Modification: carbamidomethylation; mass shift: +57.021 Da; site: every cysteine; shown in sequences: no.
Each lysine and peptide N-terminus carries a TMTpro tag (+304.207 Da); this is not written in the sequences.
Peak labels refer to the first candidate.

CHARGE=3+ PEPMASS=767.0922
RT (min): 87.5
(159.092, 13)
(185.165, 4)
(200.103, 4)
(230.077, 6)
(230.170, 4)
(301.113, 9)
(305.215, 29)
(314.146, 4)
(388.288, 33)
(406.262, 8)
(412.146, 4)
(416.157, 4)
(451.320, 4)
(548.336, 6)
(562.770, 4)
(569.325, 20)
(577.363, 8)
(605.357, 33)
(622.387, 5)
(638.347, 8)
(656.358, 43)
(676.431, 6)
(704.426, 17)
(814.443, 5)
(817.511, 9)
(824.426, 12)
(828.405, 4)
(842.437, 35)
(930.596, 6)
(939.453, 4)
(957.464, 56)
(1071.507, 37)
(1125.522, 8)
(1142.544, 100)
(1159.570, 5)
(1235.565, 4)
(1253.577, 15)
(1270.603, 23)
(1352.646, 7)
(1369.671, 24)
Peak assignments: [(451.320, "y1 +K"), (548.336, "y2 +N(-nh3)"), (605.357, "y3 +G"), (704.426, "y4 +V"), (817.511, "y5 +L"), (930.596, "y6 +L"), (406.262, "b1 +T"), (569.325, "b2 +Y"), (656.358, "b3 +S"), (842.437, "b4 +W"), (957.464, "b5 +D"), (1071.507, "b6 +N"), (1142.544, "b7 +A"), (1270.603, "b8 +Q"), (1369.671, "b9 +V"), (638.347, "b3-H2O"), (824.426, "b4-H2O"), (939.453, "b5-H2O"), (1125.522, "b7-NH3"), (1253.577, "b8-NH3"), (1352.646, "b9-NH3"), (814.443, "a4"), (200.103, "internal-AQ"), (230.077, "internal-DN"), (301.113, "internal-DNA"), (314.146, "internal-NAQ"), (416.157, "internal-WDN"), (159.092, "immonium W"), (305.215, "tag ion")]
Proposed peptide: TYSWDNAQVLLVGN(-nh3)K (prob. 35%); TYSWDNAQVILVGN(-nh3)K (prob. 35%)
Precursor neutral mass: 2298.255 Da

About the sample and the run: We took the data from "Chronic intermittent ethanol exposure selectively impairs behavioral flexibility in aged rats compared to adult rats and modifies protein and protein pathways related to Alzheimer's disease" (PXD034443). Species of origin: Rattus norvegicus. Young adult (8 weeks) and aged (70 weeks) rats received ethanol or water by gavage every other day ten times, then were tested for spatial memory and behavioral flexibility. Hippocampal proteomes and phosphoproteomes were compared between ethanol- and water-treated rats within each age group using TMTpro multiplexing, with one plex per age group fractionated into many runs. The sample: material: hippocampus; time: young adult (8 weeks old at start); tmt mix: ethanol gavage and water gavage rats; fraction: 12. Proteins were digested with trypsin. The mass spectrometer was Q Exactive HF.